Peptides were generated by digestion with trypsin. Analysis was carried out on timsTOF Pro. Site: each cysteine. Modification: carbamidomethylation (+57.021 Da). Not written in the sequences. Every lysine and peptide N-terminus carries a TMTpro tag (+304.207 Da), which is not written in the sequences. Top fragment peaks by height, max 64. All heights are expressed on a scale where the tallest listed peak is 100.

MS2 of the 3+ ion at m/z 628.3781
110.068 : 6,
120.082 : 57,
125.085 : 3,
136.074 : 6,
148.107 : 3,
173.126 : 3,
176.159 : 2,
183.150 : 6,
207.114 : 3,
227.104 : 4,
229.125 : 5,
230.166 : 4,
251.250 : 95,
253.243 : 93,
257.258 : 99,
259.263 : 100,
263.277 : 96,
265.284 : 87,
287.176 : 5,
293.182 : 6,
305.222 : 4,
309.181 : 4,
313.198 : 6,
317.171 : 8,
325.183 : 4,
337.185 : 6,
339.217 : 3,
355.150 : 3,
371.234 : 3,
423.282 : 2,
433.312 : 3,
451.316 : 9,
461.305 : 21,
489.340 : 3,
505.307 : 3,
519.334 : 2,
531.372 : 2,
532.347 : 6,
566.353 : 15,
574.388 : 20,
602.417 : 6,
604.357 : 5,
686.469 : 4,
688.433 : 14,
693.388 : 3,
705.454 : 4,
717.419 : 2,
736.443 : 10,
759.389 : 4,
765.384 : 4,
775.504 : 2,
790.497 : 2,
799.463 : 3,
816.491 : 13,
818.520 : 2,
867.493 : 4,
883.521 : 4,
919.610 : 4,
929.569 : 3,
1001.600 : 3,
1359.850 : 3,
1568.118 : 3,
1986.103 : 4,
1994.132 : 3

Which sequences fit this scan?
GVINQLAFGIDK, near certain, 99%

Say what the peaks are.
  120.082 imm(F)
  433.312 a2+
  451.316 y1+
  461.305 b2+
  566.353 y2+
  574.388 b3+
  688.433 b4+
  736.443 y4+
  799.463 b5-NH3+
  816.491 b5+
  883.521 y5+
  929.569 b6+

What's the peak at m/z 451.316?
The ion observed at m/z 451.316 is y1+. It represents the last residue (K), charge 1+.